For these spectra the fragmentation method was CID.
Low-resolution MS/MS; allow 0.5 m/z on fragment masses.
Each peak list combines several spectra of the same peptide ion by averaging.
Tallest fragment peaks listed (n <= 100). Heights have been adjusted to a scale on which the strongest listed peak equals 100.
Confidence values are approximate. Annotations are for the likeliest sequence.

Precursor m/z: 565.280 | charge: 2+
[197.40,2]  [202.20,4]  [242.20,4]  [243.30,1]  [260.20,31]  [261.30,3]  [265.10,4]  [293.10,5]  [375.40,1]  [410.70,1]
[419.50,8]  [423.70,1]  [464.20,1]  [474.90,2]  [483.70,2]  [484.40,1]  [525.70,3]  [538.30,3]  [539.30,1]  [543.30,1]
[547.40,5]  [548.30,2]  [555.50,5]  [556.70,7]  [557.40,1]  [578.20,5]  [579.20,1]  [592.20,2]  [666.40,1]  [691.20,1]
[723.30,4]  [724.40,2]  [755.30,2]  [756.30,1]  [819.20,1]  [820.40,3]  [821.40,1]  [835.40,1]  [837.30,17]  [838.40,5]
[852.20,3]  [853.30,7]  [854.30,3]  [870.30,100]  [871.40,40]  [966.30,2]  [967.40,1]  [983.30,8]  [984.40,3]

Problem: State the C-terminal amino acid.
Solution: That is lysine (K).

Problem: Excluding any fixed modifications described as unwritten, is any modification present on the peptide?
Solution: None.

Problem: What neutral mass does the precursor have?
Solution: In daltons, 1128.545, from (m/z − 1.00728) × 2.

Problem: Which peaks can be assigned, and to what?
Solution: 260.20 -> y2 +IK | 538.30 -> y4 +YD | 723.30 -> y6 +GK | 837.30 -> y7 +N | 293.10 -> b2 +YE | 755.30 -> b6 | 870.30 -> b7 +D | 983.30 -> b8 +I | 242.20 -> y2-H2O | 820.40 -> y7-NH3 | 852.20 -> b7-H2O | 853.30 -> b7-NH3 | 265.10 -> a2 | 539.30 -> y4 isotope | 724.40 -> y6 isotope | 756.30 -> b6 isotope | 821.40 -> y7-NH3 isotope | 838.40 -> y7 isotope | 854.30 -> b7-NH3 isotope | 871.40 -> b7 isotope | 984.40 -> b8 isotope

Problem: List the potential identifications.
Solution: YENGKYDIK, probability 99%

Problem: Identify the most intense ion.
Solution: The peak at m/z 870.30 is assigned to b7, which represents the first 7 residues (YENGKYD), charge 1+.

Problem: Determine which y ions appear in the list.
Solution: y2, y4, y6 and y7.

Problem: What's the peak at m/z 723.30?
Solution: m/z 723.30 is y6: the last 6 residues (GKYDIK), charge 1+.